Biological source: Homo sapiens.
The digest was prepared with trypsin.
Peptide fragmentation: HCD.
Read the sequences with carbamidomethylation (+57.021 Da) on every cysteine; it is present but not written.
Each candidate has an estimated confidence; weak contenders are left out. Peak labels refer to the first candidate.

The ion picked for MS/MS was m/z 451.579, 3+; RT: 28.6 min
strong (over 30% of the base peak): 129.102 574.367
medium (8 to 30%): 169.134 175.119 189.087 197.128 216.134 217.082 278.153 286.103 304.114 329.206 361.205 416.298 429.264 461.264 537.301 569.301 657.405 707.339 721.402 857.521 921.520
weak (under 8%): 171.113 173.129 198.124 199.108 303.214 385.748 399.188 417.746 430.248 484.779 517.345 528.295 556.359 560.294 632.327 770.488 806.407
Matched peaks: y1 +R 175.119, y2 +K 303.214, y3 +L 416.298, y4 +T 517.345, y5 +G 574.367, y6 +M[Oxidation] 721.402, y6²⁺ 361.205, y7²⁺ +L 417.746, y8 +S 921.520, y8²⁺ 461.264, y10²⁺ +SE 569.301, b2 +SK 216.134, b6 632.327, y5-H2O 556.359, y6-CH4SO 657.405, y6-CH4SO²⁺ 329.206, y7-CH4SO 770.488, y7-CH4SO²⁺ 385.748, y8-CH4SO 857.521, y8-CH4SO²⁺ 429.264, y10-CH4SO²⁺ 537.301, y10-H2O²⁺ 560.294, b2-H2O 198.124, b2-NH3 199.108, precursor-CH4SO³⁺ 430.248, internal SES-H2O 286.103, internal SES 304.114
Peptide call: SKSESLM[Oxidation]GTLKR (very strong, 99%)
Theoretical neutral mass: 1351.7130 Da
Explained intensity: 60%
Bonds covered: 9 of 11
Protein match: Suppressor of cytokine signaling 6 (SOCS6, O14544)
Residues: 68-79
Observed mass: 1351.715 Da